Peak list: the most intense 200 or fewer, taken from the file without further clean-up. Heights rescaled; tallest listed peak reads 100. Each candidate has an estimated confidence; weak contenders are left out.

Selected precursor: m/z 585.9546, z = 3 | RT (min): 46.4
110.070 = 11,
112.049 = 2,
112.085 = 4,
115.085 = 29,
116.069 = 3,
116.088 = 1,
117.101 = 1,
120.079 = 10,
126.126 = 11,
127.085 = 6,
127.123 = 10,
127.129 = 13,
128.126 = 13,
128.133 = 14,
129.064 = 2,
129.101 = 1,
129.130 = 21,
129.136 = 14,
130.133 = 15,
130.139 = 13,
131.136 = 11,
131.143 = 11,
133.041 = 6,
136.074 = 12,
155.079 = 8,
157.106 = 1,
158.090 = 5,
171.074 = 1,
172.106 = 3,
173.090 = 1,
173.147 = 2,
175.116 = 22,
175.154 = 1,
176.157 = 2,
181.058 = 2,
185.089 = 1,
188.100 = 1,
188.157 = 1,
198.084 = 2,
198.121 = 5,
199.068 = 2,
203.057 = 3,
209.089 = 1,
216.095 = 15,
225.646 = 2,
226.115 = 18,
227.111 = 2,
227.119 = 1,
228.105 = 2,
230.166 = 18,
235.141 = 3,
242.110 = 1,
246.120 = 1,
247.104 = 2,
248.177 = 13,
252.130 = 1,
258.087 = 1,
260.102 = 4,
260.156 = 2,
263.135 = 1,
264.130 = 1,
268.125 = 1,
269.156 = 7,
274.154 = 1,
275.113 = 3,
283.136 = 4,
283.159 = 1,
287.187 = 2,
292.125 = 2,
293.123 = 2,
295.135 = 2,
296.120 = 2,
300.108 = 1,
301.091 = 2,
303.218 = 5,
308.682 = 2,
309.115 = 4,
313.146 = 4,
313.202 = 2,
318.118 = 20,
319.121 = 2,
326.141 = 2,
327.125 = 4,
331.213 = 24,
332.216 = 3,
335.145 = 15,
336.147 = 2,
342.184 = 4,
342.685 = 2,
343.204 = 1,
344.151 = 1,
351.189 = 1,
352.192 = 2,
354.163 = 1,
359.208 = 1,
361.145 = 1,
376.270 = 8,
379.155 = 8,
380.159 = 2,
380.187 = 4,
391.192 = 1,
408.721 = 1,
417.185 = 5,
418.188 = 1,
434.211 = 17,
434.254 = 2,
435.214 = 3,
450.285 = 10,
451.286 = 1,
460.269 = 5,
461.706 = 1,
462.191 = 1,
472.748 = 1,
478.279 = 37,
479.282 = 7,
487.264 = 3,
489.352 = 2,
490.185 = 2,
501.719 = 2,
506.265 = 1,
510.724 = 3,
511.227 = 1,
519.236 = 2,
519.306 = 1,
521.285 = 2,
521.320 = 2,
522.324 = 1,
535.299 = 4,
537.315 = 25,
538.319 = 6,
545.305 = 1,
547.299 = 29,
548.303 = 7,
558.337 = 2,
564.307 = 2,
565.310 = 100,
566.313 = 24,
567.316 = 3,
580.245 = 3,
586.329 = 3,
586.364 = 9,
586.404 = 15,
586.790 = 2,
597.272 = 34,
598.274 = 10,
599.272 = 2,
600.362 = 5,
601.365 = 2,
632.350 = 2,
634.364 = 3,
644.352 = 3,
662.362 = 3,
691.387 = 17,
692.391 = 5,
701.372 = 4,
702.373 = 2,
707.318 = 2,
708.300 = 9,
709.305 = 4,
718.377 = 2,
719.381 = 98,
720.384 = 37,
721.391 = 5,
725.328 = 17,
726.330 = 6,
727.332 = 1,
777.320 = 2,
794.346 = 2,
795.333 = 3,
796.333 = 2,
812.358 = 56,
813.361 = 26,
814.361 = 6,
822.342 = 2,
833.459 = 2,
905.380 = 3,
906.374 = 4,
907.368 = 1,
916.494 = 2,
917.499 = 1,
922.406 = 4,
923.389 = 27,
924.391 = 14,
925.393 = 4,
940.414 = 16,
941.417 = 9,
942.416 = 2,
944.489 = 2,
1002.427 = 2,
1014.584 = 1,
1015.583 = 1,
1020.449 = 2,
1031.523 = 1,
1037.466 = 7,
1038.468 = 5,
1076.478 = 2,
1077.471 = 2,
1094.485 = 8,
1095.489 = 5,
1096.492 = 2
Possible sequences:
1. (tmt)-TFSPGPQSQYVC(cam)R (confidence 99%)
Monoisotopic mass: 1754.8613 Da
Precursor mass error: -11.0 ppm
Source protein: Protein KIBRA (Wwc1, Q5SXA9)
Location: 921-933
Taxon: Mus musculus
Stretches of unproven order: none
Assignments:
| m/z | ion |
|---|---|
| 112.085 | Imm-R-NH3 |
| 120.079 | Imm-F |
| 126.126 | reporter ion |
| 127.085 | int PG-CO |
| 127.123 | reporter ion |
| 127.129 | reporter ion |
| 128.126 | reporter ion |
| 128.133 | reporter ion |
| 129.130 | reporter ion |
| 129.136 | reporter ion |
| 130.133 | reporter ion |
| 130.139 | reporter ion |
| 131.136 | reporter ion |
| 131.143 | reporter ion |
| 133.041 | Imm-C(cam) |
| 136.074 | Imm-Y |
| 155.079 | int PG |
| 157.106 | y1-H2O+ |
| 158.090 | y1-NH3+ |
| 175.116 | y1+ |
| 185.089 | int SP |
| 188.100 | int QS-CO |
| 198.084 | int QS-H2O |
| 198.121 | int PQ-CO |
| 216.095 | int QS |
| 226.115 | int PQ |
| 227.119 | int PQ isotope |
| 230.166 | intact tag |
| 235.141 | int YV-CO |
| 242.110 | int SPG |
| 252.130 | int PGP |
| 260.102 | int VC(cam) |
| 263.135 | int YV |
| 264.130 | int QY-CO |
| 283.136 | int GPQ |
| 292.125 | int QY |
| 295.135 | int PQS-H2O |
| 303.218 | a1+ |
| 313.146 | int PQS |
| 318.118 | y2-NH3+ |
| 319.121 | y2-NH3+ isotope |
| 326.141 | int QSQ-H2O |
| 331.213 | b1+ |
| 332.216 | b1+ isotope |
| 335.145 | y2+ |
| 336.147 | y2+ isotope |
| 344.151 | int QSQ |
| 361.145 | int SQY-H2O |
| 379.155 | int SQY |
| 380.159 | int SQY isotope |
| 380.187 | int PGPQ |
| 391.192 | int QYV |
| 417.185 | y3-NH3+ |
| 418.188 | y3-NH3+ isotope |
| 434.211 | y3+ |
| 435.214 | y3+ isotope |
| 450.285 | a2+ |
| 451.286 | a2+ isotope |
| 460.269 | b2-H2O+ |
| 461.706 | y7-H2O++ |
| 478.279 | b2+ |
| 479.282 | b2+ isotope |
| 510.724 | y8-NH3++ |
| 511.227 | y8-NH3++ isotope |
| 519.236 | y8++ |
| 537.315 | a3+ |
| 538.319 | a3+ isotope |
| 547.299 | b3-H2O+ |
| 548.303 | b3-H2O+ isotope |
| 565.310 | b3+ |
| 566.313 | b3+ isotope |
| 567.316 | b3+ 2nd isotope |
| 580.245 | y4-NH3+ |
| 597.272 | y4+ |
| 598.274 | y4+ isotope |
| 634.364 | a4+ |
| 644.352 | b4-H2O+ |
| 662.362 | b4+ |
| 691.387 | a5+ |
| 692.391 | a5+ isotope |
| 701.372 | b5-H2O+ |
| 702.373 | b5-H2O+ isotope |
| 708.300 | y5-NH3+ |
| 709.305 | y5-NH3+ isotope |
| 719.381 | b5+ |
| 720.384 | b5+ isotope |
| 721.391 | b5+ 2nd isotope |
| 725.328 | y5+ |
| 726.330 | y5+ isotope |
| 727.332 | y5+ 2nd isotope |
| 794.346 | y6-H2O+ |
| 795.333 | y6-NH3+ |
| 796.333 | y6-NH3+ isotope |
| 812.358 | y6+ |
| 813.361 | y6+ isotope |
| 814.361 | y6+ 2nd isotope |
| 916.494 | a7+ |
| 917.499 | a7+ isotope |
| 922.406 | y7-H2O+ |
| 923.389 | y7-NH3+ |
| 924.391 | y7-NH3+ isotope |
| 925.393 | y7-NH3+ 2nd isotope |
| 940.414 | y7+ |
| 941.417 | y7+ isotope |
| 942.416 | y7+ 2nd isotope |
| 944.489 | b7+ |
| 1020.449 | y8-NH3+ |
| 1031.523 | b8+ |
| 1037.466 | y8+ |
| 1038.468 | y8+ isotope |
| 1076.478 | y9-H2O+ |
| 1077.471 | y9-NH3+ |
| 1094.485 | y9+ |
| 1095.489 | y9+ isotope |
| 1096.492 | y9+ 2nd isotope |

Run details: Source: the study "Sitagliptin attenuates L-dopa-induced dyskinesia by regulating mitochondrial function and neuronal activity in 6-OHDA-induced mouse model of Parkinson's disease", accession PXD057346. Material from Mus musculus was analysed. Recorded for this sample: run type: fraction series; material: striatum; mixed conditions: vehicle + L-dopa and sitagliptin + L-dopa; fraction: fraction 01. Proteins were cut into peptides with trypsin. The instrument in this experiment was Orbitrap Exploris 240; ions were fragmented by HCD.